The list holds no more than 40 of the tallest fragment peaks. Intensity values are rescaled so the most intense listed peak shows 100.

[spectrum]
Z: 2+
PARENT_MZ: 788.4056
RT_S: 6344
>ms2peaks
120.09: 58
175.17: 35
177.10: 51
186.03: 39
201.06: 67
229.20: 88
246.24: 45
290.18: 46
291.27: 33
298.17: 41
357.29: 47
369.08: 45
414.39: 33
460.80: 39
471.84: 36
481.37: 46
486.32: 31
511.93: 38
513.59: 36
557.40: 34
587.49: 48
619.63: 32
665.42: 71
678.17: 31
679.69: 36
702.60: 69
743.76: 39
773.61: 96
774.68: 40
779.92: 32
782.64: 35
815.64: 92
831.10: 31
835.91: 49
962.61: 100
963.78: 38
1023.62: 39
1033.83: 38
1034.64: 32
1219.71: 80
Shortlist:
#1 DLQGEAFLDDLLAR, probability 99%
Calculated mass: 1574.7940 Da
Error: +1.7 ppm
Explained intensity: 42%
Backbone bonds with an ion: 10 of 13
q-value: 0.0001
Taxon: Methylorubrum extorquens
Measured neutral mass: 1574.797 Da
Order not shown by the fragments: D1-L2, D10-L12
Fragment matches:
mz,ion
120.09,immonium F
175.17,y1
229.20,b2
246.24,y2
357.29,b3
414.39,b4
587.49,y5
702.60,y6
815.64,y7
962.61,y8
963.78,y8 M+1
1033.83,y9
1034.64,y9 M+1
1219.71,y11

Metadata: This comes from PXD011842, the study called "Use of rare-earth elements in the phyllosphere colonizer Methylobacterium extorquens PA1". The sample was sourced from Methylorubrum extorquens PA1. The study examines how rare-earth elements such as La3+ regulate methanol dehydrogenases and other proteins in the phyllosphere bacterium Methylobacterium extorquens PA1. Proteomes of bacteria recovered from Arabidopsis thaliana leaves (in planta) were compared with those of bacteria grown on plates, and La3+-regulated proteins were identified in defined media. Experimental condition: strain: PA1; material: bacterial cells. Digestion protease: trypsin. MS instrument: Orbitrap Fusion | fragmentation: HCD. Low-resolution MS/MS; allow 0.5 m/z on fragment masses.